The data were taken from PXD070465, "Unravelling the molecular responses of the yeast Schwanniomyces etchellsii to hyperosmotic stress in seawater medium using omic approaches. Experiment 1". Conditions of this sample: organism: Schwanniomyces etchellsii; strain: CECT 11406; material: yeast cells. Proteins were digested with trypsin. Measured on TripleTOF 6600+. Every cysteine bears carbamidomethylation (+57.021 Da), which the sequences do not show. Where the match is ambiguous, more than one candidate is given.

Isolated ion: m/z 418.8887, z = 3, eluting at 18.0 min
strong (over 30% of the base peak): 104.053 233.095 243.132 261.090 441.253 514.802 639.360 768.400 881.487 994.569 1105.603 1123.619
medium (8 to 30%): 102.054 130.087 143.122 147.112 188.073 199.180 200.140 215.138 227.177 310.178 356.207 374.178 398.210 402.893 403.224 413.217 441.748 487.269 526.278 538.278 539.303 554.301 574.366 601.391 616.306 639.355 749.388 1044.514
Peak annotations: 147.112 -> y1+, 398.210 -> y3+, 526.278 -> y4+, 639.355 -> y5+, 768.400 -> y6+, 881.487 -> y7+, 441.253 -> y7++, 994.569 -> y8+, 1123.619 -> y9+, 261.090 -> b2+, 374.178 -> b3+, 616.306 -> b5+, 130.087 -> y1-NH3+, 1105.603 -> y9-H2O+, 233.095 -> a2+, 413.217 -> p-NH3+++, 199.180 -> int(LL-CO), 227.177 -> int(LL), 102.054 -> immonium E, 104.053 -> immonium M
Call: MELLELQNHK [99%]
Molecular formula: C54H91N15O17S; Monoisotopic mass: 1253.6438 Da; Precursor mass error: +0.4 ppm; Share of listed intensity explained: 65%; Bonds covered: 8 of 9; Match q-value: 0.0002; Neutral mass: 1253.644 Da